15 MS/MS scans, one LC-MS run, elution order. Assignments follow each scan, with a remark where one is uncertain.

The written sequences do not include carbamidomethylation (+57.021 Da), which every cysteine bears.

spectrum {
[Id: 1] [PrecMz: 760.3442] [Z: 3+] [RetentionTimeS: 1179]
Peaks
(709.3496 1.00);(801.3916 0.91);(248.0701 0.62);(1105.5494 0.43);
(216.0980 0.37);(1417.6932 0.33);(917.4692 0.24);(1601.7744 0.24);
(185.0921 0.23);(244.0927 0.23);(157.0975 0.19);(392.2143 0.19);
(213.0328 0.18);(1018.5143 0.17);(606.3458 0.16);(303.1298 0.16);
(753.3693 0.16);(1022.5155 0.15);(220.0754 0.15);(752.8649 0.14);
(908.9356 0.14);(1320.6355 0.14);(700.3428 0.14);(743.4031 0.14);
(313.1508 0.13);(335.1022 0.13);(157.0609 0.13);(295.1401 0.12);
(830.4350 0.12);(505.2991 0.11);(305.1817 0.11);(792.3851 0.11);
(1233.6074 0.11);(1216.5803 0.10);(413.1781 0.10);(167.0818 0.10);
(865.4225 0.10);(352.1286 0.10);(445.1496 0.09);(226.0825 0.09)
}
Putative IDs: no peptide assigned
Observed mass: 2278.011 Da

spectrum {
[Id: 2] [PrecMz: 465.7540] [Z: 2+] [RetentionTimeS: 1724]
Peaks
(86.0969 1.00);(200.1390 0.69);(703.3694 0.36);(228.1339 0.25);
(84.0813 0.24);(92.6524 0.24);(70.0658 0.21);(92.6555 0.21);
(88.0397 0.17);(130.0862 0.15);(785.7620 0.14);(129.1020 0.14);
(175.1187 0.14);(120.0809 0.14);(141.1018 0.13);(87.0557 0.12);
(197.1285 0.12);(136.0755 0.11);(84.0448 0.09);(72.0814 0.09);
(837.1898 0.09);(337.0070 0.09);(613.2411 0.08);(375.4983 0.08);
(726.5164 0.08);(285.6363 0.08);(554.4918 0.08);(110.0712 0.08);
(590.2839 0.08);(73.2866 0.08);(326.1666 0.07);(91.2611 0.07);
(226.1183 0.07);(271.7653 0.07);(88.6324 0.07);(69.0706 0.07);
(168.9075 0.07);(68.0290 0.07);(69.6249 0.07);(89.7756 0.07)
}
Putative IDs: unidentified
Observed mass: 929.493 Da

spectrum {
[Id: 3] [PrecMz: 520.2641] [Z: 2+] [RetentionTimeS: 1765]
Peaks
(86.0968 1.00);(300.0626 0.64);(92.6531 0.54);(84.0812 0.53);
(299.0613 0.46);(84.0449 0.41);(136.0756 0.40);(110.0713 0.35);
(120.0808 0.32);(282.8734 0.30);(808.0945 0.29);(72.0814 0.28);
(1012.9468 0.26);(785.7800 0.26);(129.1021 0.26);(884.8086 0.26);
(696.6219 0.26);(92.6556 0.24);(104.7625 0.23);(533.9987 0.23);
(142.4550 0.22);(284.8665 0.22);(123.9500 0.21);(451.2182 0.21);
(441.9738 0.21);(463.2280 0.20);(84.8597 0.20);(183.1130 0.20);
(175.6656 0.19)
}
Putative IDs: no reliable match
Observed mass: 1038.514 Da

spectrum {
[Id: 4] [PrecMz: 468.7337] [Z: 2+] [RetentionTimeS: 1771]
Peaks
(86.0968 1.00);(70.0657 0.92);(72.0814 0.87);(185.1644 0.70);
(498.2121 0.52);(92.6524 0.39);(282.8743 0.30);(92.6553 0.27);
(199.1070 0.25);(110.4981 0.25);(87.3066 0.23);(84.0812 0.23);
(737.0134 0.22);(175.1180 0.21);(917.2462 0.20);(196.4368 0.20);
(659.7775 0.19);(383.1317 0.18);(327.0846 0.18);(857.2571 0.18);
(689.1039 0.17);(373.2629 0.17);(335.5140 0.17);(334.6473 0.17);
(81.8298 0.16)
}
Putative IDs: unknown
Observed mass: 935.453 Da

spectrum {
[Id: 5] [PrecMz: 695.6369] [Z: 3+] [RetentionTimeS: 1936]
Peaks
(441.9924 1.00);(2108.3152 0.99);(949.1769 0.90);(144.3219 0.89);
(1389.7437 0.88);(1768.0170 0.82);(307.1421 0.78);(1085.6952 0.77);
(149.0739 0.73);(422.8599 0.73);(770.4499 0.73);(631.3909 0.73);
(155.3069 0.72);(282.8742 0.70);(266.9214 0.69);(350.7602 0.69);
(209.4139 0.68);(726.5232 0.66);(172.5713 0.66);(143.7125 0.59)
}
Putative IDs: unknown
Observed mass: 2083.889 Da

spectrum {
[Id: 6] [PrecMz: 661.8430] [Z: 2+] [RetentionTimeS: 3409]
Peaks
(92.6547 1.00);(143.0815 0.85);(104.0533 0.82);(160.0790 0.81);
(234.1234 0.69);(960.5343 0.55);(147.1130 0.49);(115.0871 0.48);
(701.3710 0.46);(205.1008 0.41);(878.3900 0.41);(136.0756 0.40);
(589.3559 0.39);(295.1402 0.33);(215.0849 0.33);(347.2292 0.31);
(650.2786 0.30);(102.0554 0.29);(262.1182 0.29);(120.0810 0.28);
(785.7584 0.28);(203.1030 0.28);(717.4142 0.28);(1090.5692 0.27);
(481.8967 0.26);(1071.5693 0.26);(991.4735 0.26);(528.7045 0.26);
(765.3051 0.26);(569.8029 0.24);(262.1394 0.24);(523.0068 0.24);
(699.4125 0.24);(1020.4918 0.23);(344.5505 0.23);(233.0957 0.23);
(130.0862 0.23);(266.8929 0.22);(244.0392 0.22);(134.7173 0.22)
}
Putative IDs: no peptide assigned
Observed mass: 1321.671 Da

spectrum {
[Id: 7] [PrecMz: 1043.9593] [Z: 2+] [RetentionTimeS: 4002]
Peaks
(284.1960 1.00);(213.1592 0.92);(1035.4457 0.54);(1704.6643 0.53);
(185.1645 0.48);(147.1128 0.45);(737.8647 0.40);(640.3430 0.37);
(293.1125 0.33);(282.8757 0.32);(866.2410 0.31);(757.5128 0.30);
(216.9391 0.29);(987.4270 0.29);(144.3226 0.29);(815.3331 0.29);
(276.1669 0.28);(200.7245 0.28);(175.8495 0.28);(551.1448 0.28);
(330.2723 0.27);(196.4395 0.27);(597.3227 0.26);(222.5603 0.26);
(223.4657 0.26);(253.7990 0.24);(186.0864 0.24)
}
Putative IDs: unidentified
Observed mass: 2085.904 Da

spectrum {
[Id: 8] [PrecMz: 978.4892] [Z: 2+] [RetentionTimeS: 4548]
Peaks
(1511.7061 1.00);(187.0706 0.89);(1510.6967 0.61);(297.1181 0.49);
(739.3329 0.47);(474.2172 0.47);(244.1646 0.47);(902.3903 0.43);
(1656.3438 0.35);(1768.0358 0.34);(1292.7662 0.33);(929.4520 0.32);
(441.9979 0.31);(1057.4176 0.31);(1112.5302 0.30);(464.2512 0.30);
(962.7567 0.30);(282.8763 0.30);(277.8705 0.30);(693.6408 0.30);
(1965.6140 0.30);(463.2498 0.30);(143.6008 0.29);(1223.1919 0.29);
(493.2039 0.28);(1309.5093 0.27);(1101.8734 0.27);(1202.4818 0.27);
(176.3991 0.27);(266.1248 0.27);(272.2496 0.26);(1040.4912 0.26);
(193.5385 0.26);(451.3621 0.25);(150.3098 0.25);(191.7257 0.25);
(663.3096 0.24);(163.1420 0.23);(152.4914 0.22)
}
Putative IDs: no confident match
Observed mass: 1954.964 Da

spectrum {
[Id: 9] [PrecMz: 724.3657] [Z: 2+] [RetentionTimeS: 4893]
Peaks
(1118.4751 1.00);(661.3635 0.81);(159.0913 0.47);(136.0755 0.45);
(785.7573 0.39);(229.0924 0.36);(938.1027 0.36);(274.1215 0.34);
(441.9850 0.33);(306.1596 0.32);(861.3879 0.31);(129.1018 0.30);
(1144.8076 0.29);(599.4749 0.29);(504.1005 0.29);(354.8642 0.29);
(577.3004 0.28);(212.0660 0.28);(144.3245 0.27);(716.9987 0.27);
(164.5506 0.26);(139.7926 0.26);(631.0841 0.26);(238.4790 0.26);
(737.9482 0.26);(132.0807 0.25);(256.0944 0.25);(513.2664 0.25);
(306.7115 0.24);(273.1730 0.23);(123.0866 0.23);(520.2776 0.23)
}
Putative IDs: no reliable match
Observed mass: 1446.717 Da

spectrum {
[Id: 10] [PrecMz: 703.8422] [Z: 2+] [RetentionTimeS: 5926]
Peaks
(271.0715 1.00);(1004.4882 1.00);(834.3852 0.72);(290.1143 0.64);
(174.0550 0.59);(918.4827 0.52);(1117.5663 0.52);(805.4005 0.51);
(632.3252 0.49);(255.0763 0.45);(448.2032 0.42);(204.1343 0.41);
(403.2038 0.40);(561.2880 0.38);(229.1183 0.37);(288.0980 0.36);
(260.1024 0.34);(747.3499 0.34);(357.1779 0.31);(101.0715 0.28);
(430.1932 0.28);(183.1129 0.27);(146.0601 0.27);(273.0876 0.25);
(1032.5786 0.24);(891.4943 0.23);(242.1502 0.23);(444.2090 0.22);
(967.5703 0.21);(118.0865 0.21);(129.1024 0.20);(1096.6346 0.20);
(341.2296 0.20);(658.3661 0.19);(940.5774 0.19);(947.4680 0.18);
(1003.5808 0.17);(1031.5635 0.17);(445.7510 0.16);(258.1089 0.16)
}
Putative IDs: none found
Observed mass: 1405.670 Da

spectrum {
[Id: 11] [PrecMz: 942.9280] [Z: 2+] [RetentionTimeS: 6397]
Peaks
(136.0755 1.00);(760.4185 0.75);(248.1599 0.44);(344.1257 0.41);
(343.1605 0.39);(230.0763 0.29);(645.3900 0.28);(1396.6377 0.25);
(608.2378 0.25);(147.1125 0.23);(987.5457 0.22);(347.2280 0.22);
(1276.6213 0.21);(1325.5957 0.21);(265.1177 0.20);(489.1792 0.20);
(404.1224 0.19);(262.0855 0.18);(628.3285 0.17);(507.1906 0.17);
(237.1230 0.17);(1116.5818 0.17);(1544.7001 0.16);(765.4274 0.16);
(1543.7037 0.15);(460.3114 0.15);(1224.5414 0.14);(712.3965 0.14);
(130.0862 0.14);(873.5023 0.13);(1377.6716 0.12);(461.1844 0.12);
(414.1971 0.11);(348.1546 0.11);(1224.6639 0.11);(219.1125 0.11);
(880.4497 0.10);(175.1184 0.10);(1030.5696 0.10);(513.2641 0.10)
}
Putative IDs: unknown
Observed mass: 1883.841 Da

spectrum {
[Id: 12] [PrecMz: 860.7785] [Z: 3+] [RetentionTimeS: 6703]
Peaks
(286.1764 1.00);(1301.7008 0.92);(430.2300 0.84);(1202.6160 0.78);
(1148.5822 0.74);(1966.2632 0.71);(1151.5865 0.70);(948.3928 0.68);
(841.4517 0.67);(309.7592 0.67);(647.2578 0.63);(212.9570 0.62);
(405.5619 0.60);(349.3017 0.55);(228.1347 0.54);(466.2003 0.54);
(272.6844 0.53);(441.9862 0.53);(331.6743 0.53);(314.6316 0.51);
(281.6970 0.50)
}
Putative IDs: no reliable match
Observed mass: 2579.314 Da

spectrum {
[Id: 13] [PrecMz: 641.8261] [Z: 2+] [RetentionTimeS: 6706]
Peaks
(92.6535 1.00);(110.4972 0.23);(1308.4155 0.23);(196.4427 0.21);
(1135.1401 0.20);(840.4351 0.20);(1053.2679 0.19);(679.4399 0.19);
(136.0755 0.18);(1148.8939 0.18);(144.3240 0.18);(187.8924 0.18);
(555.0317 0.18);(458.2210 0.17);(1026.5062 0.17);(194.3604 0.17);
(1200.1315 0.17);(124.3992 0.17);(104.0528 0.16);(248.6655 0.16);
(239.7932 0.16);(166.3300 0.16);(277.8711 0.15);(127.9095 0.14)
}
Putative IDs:
1. QQALQRDHMR | 55%
Observed mass: 1281.638 Da
Interpreted peaks:
840.4351,b7
1026.5062,y8
104.0528,immonium M

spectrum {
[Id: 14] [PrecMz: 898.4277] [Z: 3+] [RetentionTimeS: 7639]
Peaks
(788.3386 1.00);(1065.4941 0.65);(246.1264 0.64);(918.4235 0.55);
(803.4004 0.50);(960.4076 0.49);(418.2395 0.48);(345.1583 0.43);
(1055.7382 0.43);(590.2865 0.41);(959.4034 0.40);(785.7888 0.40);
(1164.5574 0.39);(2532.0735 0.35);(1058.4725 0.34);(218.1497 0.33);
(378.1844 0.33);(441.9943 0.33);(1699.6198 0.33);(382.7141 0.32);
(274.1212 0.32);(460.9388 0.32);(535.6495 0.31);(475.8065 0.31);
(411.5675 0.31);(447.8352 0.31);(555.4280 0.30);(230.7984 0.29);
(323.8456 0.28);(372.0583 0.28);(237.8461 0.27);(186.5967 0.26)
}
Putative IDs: no peptide assigned
Observed mass: 2692.261 Da

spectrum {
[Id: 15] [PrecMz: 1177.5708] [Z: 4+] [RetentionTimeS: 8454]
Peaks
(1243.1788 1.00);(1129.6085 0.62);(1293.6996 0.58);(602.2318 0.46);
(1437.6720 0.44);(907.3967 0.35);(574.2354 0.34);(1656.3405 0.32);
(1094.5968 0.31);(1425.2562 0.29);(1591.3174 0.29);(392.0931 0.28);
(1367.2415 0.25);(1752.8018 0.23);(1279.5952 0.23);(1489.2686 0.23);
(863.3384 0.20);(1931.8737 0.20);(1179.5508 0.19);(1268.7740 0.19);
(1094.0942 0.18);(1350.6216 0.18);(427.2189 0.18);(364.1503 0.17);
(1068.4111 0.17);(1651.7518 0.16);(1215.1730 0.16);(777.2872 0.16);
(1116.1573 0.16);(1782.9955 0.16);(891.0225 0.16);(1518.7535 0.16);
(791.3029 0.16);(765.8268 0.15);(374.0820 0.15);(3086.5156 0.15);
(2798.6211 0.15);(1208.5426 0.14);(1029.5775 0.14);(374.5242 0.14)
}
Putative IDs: no confident match
Observed mass: 4706.254 Da

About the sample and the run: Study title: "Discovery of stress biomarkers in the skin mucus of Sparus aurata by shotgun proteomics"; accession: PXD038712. The biological material was derived from Sparus aurata. Sample conditions: material: skin mucus; treatment: hypoxia. Cleavage enzyme: trypsin. Run on Q Exactive.